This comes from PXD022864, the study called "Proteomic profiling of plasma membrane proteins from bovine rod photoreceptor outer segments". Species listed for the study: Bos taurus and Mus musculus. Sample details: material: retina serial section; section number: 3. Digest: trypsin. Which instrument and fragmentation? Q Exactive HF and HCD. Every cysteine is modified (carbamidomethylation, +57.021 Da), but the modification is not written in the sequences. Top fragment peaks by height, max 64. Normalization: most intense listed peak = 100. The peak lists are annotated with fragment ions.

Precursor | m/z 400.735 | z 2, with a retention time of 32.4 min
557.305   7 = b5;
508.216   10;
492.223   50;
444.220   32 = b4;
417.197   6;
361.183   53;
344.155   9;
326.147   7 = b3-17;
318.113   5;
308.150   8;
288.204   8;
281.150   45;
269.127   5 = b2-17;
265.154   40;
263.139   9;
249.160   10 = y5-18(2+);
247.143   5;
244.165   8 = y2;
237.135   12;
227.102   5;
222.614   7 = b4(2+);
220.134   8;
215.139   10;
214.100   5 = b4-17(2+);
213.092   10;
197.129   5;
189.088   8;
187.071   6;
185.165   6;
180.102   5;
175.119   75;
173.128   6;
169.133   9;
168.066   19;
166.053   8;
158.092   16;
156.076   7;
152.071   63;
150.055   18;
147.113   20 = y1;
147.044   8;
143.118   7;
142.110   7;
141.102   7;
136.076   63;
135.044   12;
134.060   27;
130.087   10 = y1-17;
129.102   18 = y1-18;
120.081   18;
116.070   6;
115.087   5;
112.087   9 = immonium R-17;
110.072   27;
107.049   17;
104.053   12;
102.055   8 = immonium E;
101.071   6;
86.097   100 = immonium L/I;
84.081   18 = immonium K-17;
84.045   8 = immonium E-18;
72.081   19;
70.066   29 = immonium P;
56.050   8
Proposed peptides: {"REGTIPK": "60%", "ERASLPK": "5%", "something else": "35%"}
More than one peptide fits the precursor and some of the fragments.
Precursor neutral mass: 799.455 Da